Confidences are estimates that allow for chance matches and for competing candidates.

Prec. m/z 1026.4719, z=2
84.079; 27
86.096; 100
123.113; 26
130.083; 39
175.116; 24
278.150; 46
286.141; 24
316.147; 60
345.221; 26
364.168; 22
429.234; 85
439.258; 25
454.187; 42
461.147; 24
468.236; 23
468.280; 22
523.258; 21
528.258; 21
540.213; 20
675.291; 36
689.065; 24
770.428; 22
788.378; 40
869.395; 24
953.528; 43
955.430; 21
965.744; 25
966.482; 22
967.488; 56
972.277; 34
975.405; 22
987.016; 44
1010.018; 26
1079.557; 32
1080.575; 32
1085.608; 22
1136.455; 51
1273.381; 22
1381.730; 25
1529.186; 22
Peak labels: 278.150 [y_2+ +MK], 1136.455 [y_9+], 316.147 [b_3+ +(+27.99)-SSI], 429.234 [b_4+ +L], 675.291 [b_6+ +MD], 788.378 [b_7+ +I], 130.083 [y_1-NH3+], 461.147 [int DDET], 84.079 [imm. K-NH3], 86.096 [imm. L/I]
Peptide candidates:
  (+27.99)-SSILMDIKPWDDETDMK (toss-up)

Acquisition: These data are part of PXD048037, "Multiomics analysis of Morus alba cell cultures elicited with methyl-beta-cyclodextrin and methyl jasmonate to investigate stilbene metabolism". The sample was obtained from Morus alba. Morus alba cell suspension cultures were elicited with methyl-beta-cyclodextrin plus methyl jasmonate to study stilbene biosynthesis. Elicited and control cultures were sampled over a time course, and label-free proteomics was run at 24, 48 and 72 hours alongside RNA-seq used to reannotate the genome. Experimental condition: material: suspension culture cells; extract: total protein, phenol extraction, tryptic digest; time: 24 h. Digested with trypsin. Spectra were recorded on 6550 iFunnel Q-TOF LC/MS using CID fragmentation.